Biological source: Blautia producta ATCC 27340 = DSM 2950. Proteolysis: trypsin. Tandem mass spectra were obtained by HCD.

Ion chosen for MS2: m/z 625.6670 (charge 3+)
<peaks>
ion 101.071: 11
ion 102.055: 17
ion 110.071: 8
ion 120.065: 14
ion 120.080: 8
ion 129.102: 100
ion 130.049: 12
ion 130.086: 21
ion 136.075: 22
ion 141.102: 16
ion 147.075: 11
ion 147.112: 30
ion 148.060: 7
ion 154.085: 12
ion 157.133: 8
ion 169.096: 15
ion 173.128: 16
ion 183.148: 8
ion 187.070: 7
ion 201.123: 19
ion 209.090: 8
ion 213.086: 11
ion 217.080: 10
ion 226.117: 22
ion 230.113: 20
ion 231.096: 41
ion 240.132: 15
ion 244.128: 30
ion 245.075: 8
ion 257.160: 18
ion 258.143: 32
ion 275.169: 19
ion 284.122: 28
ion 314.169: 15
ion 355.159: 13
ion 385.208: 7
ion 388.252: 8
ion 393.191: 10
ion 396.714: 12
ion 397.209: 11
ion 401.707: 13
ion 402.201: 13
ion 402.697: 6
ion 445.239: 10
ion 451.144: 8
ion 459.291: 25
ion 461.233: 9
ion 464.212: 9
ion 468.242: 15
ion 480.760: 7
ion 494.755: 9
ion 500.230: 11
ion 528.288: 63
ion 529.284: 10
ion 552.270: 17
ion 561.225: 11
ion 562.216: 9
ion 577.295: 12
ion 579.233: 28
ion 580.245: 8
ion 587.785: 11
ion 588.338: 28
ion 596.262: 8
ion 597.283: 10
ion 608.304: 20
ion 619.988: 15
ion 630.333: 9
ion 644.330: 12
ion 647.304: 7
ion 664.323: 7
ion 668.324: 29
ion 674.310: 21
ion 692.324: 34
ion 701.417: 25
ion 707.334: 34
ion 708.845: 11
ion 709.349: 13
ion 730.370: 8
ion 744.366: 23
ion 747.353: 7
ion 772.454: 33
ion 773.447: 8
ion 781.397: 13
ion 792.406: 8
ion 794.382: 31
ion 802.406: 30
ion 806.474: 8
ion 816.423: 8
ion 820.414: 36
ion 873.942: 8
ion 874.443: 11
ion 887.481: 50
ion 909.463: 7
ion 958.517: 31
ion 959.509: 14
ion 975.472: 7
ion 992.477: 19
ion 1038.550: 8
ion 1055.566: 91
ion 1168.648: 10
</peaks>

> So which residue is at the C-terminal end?
K = lysine.

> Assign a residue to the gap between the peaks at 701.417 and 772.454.
The residue matching the gap of 71.037 is alanine (A), residue mass 71.037.

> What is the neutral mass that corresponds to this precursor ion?
1873.979 Da; that is (m/z − 1.00728) times 3.

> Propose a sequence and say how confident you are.
KDGYDKLPADALEAIQK - confident

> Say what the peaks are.
  101.071 immonium Q
  102.055 immonium E
  129.102 y1-H2O
  130.086 y1-NH3
  136.075 immonium Y
  141.102 internal-PA-CO
  147.112 y1
  169.096 internal-PA
  187.070 internal-AD
  226.117 b2-H2O
  244.128 b2
  257.160 y2-H2O
  258.143 y2-NH3
  275.169 y2
  284.122 b3-NH3
  314.169 internal-ALE
  355.159 internal-PADA
  385.208 internal-ALEA
  388.252 y3
  401.707 b7-H2O^2
  402.201 b7-NH3^2
  451.144 internal-DGYD
  459.291 y4
  464.212 b4
  468.242 internal-PADAL
  494.755 b9^2
  528.288 y10^2
  552.270 b10^2
  561.225 b5-H2O
  562.216 b5-NH3
  579.233 b5
  587.785 b11^2
  588.338 y5
  597.283 internal-PADALE
  619.988 precursor-NH3^3
  644.330 b12^2
  701.417 y6
  707.334 b6
  708.845 b13^2
  709.349 b13^2 isotope
  744.366 b14^2
  772.454 y7
  792.406 b15-NH3^2
  802.406 b7-H2O
  816.423 y15^2
  820.414 b7
  873.942 y16^2
  874.443 y16^2 isotope
  887.481 y8
  958.517 y9
  1038.550 y10-NH3
  1055.566 y10
  1168.648 y11